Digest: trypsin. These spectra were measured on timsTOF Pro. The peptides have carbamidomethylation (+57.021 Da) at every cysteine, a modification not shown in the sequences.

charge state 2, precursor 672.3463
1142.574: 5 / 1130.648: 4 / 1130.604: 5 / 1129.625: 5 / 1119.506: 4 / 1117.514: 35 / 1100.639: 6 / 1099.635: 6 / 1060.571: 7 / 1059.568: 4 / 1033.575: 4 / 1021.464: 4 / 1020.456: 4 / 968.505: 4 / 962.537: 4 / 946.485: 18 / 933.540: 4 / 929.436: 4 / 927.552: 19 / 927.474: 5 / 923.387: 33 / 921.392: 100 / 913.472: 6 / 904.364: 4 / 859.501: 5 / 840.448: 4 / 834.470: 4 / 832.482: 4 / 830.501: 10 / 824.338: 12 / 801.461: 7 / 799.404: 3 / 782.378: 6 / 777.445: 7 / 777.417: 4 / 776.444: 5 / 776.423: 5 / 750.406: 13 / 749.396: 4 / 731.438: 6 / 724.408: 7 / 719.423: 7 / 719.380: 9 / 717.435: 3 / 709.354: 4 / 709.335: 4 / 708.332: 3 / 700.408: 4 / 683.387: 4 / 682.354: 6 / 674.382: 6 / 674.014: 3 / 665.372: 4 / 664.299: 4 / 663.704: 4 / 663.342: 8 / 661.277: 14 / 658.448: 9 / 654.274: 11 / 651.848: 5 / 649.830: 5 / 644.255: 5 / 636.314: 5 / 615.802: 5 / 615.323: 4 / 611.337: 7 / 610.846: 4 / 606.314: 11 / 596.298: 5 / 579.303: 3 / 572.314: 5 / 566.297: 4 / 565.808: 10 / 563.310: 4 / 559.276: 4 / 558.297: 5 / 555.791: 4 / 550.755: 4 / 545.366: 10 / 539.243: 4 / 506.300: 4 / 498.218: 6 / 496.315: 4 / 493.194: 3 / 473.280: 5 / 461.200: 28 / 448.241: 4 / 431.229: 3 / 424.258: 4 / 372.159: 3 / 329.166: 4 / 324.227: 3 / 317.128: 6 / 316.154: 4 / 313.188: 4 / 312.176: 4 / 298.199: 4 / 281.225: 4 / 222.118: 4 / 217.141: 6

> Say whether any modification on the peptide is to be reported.
None to report.

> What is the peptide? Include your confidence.
LLPVPYYCYR - very high

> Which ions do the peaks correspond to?
y4 661.28, y5 824.34, y6 921.39, y6++ 461.20, y7 1020.46, y8 1117.51, y9++ 615.80, b3 324.23, y4-NH3 644.26, y6-NH3 904.36, precursor-H2O++ 663.34, y7 13C 1021.46

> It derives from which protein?
Uncharacterized protein (EDS130_LOCUS20002, A0A815AVJ1, Adineta ricciae), residues 52 to 61; it is shared, with other genes numbering 1.

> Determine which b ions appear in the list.
b3.

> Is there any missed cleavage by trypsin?
Zero missed sites.